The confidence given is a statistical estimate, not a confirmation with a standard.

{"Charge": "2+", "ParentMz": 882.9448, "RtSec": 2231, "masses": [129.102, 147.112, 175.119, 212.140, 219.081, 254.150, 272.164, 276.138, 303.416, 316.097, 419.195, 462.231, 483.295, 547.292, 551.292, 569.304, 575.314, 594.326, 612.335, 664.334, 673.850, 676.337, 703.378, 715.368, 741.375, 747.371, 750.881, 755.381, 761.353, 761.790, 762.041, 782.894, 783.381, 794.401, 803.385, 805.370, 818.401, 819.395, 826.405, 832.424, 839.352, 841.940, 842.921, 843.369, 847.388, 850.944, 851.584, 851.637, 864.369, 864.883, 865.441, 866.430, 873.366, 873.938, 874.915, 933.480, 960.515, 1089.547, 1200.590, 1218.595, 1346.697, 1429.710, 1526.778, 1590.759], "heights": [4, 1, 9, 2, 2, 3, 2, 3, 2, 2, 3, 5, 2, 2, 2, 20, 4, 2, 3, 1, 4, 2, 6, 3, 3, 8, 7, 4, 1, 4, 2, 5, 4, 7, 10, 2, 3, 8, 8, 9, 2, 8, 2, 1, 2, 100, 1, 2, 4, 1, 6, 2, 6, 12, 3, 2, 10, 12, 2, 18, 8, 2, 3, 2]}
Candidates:
1) ISAM[Oxidation]KEEKEQLSAER (near certain)
Modified residues: oxidation on M4
Cleavages seen: 12 of 14
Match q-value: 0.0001
Protein match: Structural maintenance of chromosomes protein 3 (SMC3, Q9UQE7)
Species: Homo sapiens
Identified fragments: {"175.119": "y1", "254.150": "b3-H2O", "272.164": "b3", "419.195": "b4", "462.231": "y4", "483.295": "b5-CH4SO", "547.292": "b5", "575.314": "y5", "612.335": "b6-CH4SO", "673.850": "y11²⁺", "676.337": "b6", "703.378": "y6", "715.368": "y12-CH4SO²⁺", "741.375": "b7-CH4SO", "747.371": "y12²⁺", "782.894": "y13²⁺", "794.401": "y14-CH4SO²⁺", "805.370": "b7", "826.405": "y14²⁺", "832.424": "y7", "850.944": "p-CH4SO²⁺", "873.938": "p-H2O²⁺", "933.480": "b8", "960.515": "y8", "1089.547": "y9", "1200.590": "y10-H2O", "1218.595": "y10", "1346.697": "y11", "1526.778": "b14-CH4SO", "1590.759": "b14"}

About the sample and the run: The sample was sourced from Homo sapiens. Recorded for this sample: material: anti-Flag immunoprecipitate from whole-cell lysate; extract: Flag affinity pull-down, SDS-PAGE gel bands. Enzymatic digestion was performed using trypsin. The measurements used Q Exactive HF as the mass spectrometer and HCD for fragmentation.